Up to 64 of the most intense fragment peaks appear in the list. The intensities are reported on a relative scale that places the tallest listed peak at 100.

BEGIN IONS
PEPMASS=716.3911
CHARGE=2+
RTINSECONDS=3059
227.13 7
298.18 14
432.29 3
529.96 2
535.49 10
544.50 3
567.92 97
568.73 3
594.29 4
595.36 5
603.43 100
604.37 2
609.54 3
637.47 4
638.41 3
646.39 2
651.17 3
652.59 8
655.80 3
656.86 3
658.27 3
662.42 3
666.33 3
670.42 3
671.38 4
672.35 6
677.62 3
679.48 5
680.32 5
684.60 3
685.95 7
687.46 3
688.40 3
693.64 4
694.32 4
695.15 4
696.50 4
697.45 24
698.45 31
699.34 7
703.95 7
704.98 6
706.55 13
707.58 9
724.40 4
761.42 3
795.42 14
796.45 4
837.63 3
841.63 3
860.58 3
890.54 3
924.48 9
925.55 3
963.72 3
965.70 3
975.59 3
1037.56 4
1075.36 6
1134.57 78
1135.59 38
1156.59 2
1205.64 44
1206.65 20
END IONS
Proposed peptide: IIAPLEAEYGVEK (99%)
Precursor error: +1.4 ppm
Matched intensity: 65%
Bond coverage: 9 of 12
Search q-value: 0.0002
Protein match: Glyceraldehyde-3-phosphate dehydrogenase (gap, A0A8T5C9X9)
Residues: 148-160
Observed mass: 1430.768 Da
Order not shown by the fragments: G10-V11, E12-K13
What each peak is: 432.29 [y4]; 595.36 [y5]; 724.40 [y6]; 795.42 [y7]; 924.48 [y8]; 1037.56 [y9]; 1134.57 [y10]; 567.92 [y10++]; 1205.64 [y11]; 603.43 [y11++]; 227.13 [b2]; 298.18 [b3]; 637.47 [b6]; 837.63 [b8]; 1156.59 [b11]; 796.45 [y7 13C]; 925.55 [y8 13C]; 1135.59 [y10 13C]; 1206.65 [y11 13C]

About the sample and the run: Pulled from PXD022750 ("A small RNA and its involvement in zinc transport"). Source organism: Haloferax volcanii. Protease: trypsin. Instrument and fragmentation method: LTQ Orbitrap Velos, CID. MS2 resolution: low (0.5 m/z tolerance).